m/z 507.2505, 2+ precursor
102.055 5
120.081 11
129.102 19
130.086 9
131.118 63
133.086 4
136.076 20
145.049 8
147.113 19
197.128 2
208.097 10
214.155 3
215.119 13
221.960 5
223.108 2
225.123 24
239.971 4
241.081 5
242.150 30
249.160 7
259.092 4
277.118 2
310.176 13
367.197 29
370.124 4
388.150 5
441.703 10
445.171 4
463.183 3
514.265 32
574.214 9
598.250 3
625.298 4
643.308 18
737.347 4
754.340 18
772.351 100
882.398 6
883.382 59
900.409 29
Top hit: LQEEFGYK
Estimated confidence: near certain
Other contenders: nothing close
Formula: C47H68N10O15
Precursor mass error: -0.1 ppm
Share of listed intensity explained: 76%
Protein match: Large ribosomal subunit protein uL5 (rplE, P73308)
Position in protein: 17-24
Organism: Synechocystis sp.
Peak identities: 102.06 -> imm E, 120.08 -> imm F, 129.10 -> y1-H2O, 130.09 -> y1-NH3, 136.08 -> imm Y, 147.11 -> y1, 214.16 -> a2, 225.12 -> b2-NH3, 241.08 -> int. EE-H2O, 242.15 -> b2, 259.09 -> int. EE, 277.12 -> int. EF, 310.18 -> y2, 367.20 -> y3, 441.70 -> y7-H2O++, 463.18 -> int. EEFG, 514.27 -> y4, 625.30 -> y5-H2O, 643.31 -> y5, 754.34 -> y6-H2O, 772.35 -> y6, 882.40 -> y7-H2O, 883.38 -> y7-NH3, 900.41 -> y7

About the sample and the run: Material from Synechocystis sp. PCC 6803 was analysed. The sample: strain: PCC 6803 wild type; material: cells; genotype: wild type carrying rhamnose-inducible FLAG-tagged protein plasmid; medium: CD medium, high-density cultivation; time: 24 h after rhamnose induction; extract: anti-FLAG co-immunoprecipitation eluate. Protease: trypsin. These spectra were measured on Q Exactive HF. Peaks come from MaxQuant's processed lists, in which most multiply charged fragments are given as 1+.